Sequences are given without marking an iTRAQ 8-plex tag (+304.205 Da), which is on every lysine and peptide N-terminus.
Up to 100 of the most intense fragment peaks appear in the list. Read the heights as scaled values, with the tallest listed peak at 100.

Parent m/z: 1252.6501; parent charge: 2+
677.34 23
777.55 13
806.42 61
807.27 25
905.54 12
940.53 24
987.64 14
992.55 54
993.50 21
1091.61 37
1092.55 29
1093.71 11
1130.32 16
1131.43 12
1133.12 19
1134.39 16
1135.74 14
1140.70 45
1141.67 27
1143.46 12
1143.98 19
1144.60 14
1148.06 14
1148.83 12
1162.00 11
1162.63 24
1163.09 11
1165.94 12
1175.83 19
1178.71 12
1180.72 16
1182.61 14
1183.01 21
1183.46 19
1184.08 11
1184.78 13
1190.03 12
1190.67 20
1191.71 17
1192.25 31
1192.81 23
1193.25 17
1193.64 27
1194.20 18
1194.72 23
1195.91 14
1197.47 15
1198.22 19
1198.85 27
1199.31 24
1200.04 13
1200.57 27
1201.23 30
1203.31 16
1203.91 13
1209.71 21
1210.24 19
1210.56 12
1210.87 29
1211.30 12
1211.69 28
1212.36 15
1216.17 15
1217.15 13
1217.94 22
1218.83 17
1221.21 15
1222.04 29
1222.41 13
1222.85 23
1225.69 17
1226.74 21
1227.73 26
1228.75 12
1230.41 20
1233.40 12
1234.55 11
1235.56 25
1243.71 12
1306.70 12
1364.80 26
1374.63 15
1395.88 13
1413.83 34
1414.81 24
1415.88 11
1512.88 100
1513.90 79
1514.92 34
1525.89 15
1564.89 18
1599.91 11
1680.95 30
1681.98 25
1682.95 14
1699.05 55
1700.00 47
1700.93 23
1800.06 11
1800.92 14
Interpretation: QSSGLYSLSSVVSVTSSSQPVT [fairly confident]
Molecular formula: C100[13C]7H178N27[15N]O40; Calculated monoisotopic mass: 2503.2960 Da; Error: -4.1 ppm; Bonds covered: 10 of 21; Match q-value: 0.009; Observed mass: 2503.286 Da; Order not fixed by the main ion series: Q1-L5, S7-L8, S16-T22
Identified fragments:
* 777.55 = b5
* 806.42 = y8
* 807.27 = y8 13C
* 905.54 = y9
* 940.53 = b6
* 992.55 = y10
* 993.50 = y10 13C
* 1091.61 = y11
* 1092.55 = y11 13C
* 1140.70 = b8
* 1141.67 = b8 13C
* 1190.67 = y12
* 1191.71 = y12 13C
* 1209.71 = b9-H2O
* 1227.73 = b9
* 1228.75 = b9 13C
* 1243.71 = prec-H2O^2+
* 1364.80 = y14
* 1413.83 = b11
* 1414.81 = b11 13C
* 1512.88 = b12
* 1513.90 = b12 13C
* 1564.89 = y16
* 1599.91 = b13
* 1680.95 = b14-H2O
* 1699.05 = b14
* 1700.00 = b14 13C
* 1800.06 = b15
* 1800.92 = b15 13C

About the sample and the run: Sample from Mus musculus. Sample conditions: strain: Ht22; material: cells; extract: PI3K p85 immunoprecipitate; mixed channels: astrocyte conditioned media x3, cell-free media x3, blocking-peptide negative control. The protein sample was treated with trypsin for digestion. The instrument was Orbitrap Fusion, and the fragmentation method was CID. Expect fragment mass errors of up to 0.5 m/z.